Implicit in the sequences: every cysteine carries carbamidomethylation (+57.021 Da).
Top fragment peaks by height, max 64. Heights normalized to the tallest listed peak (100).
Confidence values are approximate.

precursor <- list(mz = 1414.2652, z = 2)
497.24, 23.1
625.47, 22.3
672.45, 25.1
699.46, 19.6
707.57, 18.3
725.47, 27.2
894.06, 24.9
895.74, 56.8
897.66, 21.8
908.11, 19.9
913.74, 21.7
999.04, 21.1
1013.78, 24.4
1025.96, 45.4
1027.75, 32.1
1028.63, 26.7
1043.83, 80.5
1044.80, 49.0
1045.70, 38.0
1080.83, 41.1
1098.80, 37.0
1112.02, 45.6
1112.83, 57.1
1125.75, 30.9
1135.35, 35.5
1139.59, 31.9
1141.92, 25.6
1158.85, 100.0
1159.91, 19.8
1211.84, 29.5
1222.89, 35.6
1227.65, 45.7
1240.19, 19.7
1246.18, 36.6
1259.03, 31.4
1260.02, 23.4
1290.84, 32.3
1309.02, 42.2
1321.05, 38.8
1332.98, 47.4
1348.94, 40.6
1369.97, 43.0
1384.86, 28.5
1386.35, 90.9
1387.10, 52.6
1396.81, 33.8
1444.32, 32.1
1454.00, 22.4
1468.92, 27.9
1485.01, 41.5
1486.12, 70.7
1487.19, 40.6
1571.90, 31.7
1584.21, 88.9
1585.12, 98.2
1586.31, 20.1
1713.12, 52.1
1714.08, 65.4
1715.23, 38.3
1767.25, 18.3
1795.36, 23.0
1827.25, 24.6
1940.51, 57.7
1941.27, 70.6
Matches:
1) MGGNTVTVQNLEVVQVDTENKVILVK (0.90)
Modified residues: none
Formula: C122H211N33O41S
Bond coverage: 7 of 25
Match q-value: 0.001
Protein match: Large ribosomal subunit protein uL3 (rplC, A6QJ92)
Organism: Staphylococcus aureus
Measured neutral mass: 2826.516 Da
Order not shown by the fragments: G2-N10, V14-V16, T18-K26
Peaks accounted for: y10 at 1158.85, y14 isotope at 1585.12, y14 at 1584.21, y9 at 1043.83, y15 isotope at 1714.08, y15 at 1713.12, y9 isotope at 1044.80, y13 at 1485.01, y25^2 at 1348.94, y16^2 at 913.74, y10 isotope at 1159.91

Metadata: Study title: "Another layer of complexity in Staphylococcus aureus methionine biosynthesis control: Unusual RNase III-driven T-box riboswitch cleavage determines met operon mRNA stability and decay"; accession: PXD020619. The analysed material came from Staphylococcus aureus subsp. aureus str. Newman. Recorded for this sample: strain: Newman; material: cells; medium: chemically defined medium without methionine; treatment: methionine addition after methionine deprivation; dose: 10 mM methionine. Proteolysis: trypsin. Low-resolution MS/MS; allow 0.5 m/z on fragment masses.